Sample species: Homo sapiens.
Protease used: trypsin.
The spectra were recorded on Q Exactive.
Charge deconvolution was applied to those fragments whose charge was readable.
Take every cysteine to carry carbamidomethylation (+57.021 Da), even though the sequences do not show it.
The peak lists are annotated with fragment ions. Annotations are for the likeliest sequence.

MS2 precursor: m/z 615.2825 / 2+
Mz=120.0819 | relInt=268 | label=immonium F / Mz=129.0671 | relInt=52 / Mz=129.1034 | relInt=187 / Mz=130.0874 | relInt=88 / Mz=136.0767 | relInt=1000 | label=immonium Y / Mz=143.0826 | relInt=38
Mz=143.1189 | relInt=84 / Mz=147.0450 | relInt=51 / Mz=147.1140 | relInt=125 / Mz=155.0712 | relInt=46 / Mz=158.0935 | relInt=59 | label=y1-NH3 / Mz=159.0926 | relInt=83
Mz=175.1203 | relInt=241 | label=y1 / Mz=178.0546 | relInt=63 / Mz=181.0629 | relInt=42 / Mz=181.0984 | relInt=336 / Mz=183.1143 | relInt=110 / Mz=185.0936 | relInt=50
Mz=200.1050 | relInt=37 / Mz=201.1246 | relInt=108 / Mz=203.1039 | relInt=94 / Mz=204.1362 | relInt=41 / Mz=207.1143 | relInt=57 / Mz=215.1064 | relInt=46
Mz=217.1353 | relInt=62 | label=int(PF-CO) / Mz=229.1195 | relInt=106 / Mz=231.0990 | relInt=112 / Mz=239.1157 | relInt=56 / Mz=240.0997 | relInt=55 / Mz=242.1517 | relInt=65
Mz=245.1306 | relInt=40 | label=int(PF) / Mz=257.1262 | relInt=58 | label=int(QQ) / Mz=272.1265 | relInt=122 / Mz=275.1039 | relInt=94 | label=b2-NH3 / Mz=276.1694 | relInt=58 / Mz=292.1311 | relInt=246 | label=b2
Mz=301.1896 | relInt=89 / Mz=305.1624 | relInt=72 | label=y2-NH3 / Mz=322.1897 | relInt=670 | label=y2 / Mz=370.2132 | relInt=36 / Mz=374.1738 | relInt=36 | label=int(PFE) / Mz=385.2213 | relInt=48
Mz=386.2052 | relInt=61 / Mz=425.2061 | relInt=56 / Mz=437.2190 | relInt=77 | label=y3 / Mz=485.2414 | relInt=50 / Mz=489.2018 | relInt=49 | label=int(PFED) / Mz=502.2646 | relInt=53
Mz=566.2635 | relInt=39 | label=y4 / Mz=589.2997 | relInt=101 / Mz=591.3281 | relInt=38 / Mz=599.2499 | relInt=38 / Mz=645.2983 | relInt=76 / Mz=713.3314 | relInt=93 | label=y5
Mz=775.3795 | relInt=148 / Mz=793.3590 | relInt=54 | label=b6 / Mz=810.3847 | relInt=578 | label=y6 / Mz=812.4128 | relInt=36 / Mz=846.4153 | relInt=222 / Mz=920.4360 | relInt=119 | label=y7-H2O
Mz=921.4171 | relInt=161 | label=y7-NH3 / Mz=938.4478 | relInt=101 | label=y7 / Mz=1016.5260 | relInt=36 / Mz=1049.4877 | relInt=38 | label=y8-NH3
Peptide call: YQQPFEDFR
Reliability: confident, 99%
Elemental formula: C57H76N14O17
Calculated monoisotopic mass: 1228.5513 Da
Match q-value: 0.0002
From protein: 1-phosphatidylinositol 4,5-bisphosphate phosphodiesterase gamma-1 (PLCG1, P19174)
Organism: Homo sapiens
Observed mass: 1228.550 Da
Stretches of unproven order: Y1-Q2